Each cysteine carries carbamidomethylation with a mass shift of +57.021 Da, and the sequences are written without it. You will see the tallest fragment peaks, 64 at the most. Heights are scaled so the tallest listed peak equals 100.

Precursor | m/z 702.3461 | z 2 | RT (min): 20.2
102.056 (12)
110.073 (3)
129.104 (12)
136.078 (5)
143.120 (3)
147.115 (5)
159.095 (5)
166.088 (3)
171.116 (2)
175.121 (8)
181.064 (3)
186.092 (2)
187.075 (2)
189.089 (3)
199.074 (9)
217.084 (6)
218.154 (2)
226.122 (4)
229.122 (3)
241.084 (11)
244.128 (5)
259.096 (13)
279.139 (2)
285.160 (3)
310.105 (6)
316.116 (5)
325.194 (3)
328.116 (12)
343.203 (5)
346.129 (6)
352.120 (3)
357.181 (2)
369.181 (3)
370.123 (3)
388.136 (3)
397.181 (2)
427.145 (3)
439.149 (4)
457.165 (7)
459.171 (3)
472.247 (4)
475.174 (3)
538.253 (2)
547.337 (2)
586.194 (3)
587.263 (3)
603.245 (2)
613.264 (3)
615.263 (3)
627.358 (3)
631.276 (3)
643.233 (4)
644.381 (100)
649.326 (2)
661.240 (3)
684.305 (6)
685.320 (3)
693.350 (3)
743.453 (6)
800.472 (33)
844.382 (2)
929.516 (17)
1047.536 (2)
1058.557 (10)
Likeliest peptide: ESEEEGVPSTAIR
How sure: 0.99
PTMs: none
Chemical formula: C57H94N16O25
Calculated monoisotopic mass: 1402.6576 Da
Precursor mass error: +14.3 ppm
Bond coverage: 7 of 12
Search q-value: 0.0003
Taxon: Homo sapiens
Observed mass: 1402.678 Da
Termini: one end was not made by the enzyme
Residues the ladder does not order: E1-S2, P8-I12
Peaks accounted for:
102.056 (12) [a1]
110.073 (3) [unassigned]
129.104 (12) [unassigned]
136.078 (5) [unassigned]
143.120 (3) [unassigned]
147.115 (5) [unassigned]
159.095 (5) [unassigned]
166.088 (3) [unassigned]
171.116 (2) [unassigned]
175.121 (8) [y1]
181.064 (3) [unassigned]
186.092 (2) [unassigned]
187.075 (2) [int EG]
189.089 (3) [a2]
199.074 (9) [b2-H2O]
217.084 (6) [b2]
218.154 (2) [unassigned]
226.122 (4) [unassigned]
229.122 (3) [unassigned]
241.084 (11) [int EE-H2O]
244.128 (5) [unassigned]
259.096 (13) [int EE]
279.139 (2) [unassigned]
285.160 (3) [unassigned]
310.105 (6) [unassigned]
316.116 (5) [int EEG]
325.194 (3) [unassigned]
328.116 (12) [b3-H2O]
343.203 (5) [unassigned]
346.129 (6) [b3]
352.120 (3) [unassigned]
357.181 (2) [int PSTA]
369.181 (3) [unassigned]
370.123 (3) [unassigned]
388.136 (3) [unassigned]
397.181 (2) [unassigned]
427.145 (3) [unassigned]
439.149 (4) [unassigned]
457.165 (7) [b4-H2O]
459.171 (3) [unassigned]
472.247 (4) [unassigned]
475.174 (3) [b4]
538.253 (2) [unassigned]
547.337 (2) [unassigned]
586.194 (3) [unassigned]
587.263 (3) [unassigned]
603.245 (2) [unassigned]
613.264 (3) [unassigned]
615.263 (3) [unassigned]
627.358 (3) [y6-NH3]
631.276 (3) [unassigned]
643.233 (4) [b6-H2O]
644.381 (100) [y6]
649.326 (2) [unassigned]
661.240 (3) [b6]
684.305 (6) [unassigned]
685.320 (3) [unassigned]
693.350 (3) [unassigned]
743.453 (6) [y7]
800.472 (33) [y8]
844.382 (2) [unassigned]
929.516 (17) [y9]
1047.536 (2) [unassigned]
1058.557 (10) [y10]

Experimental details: This sample is of Homo sapiens origin. Experimental condition: strain: HK-2; material: cells; treatment: sodium oxalate. Proteolysis was carried out with trypsin. Mass spectrometer: Q Exactive. Fragmentation method: HCD.